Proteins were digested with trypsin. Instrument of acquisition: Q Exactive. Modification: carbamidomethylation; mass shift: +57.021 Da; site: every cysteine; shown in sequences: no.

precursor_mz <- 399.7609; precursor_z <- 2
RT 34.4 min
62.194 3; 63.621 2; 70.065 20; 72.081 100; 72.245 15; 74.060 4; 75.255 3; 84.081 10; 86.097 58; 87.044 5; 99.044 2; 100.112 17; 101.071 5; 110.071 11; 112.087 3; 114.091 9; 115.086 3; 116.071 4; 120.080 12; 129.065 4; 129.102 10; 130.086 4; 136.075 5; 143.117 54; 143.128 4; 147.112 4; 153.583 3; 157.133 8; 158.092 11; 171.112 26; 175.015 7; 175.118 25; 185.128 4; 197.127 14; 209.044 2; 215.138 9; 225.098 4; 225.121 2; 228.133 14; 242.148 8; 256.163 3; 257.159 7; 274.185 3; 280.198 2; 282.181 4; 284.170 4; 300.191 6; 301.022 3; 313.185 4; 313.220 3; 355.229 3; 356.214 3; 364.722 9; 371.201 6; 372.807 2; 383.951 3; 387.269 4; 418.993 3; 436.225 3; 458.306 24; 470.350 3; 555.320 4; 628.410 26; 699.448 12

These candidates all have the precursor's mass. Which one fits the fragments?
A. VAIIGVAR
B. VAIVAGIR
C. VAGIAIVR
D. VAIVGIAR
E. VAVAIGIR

C. The number of matched b and y ions is 4 for A, 4 for B, 8 for C, 4 for D and 5 for E.

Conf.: 0.99
Fragment assignments: 72.081 (imm(V)), 86.097 (imm(L/I)), 101.071 (int AG-CO), 112.087 (imm(R-NH3)), 129.065 (int AG), 143.117 (a2), 157.133 (int IA-CO), 158.092 (y1-NH3), 171.112 (b2), 175.118 (y1), 185.128 (int IA), 228.133 (b3), 242.148 (int AGI), 257.159 (y2-NH3), 274.185 (y2), 313.185 (int AGIA), 355.229 (int GIAI), 387.269 (y3), 458.306 (y4), 628.410 (y6), 699.448 (y7)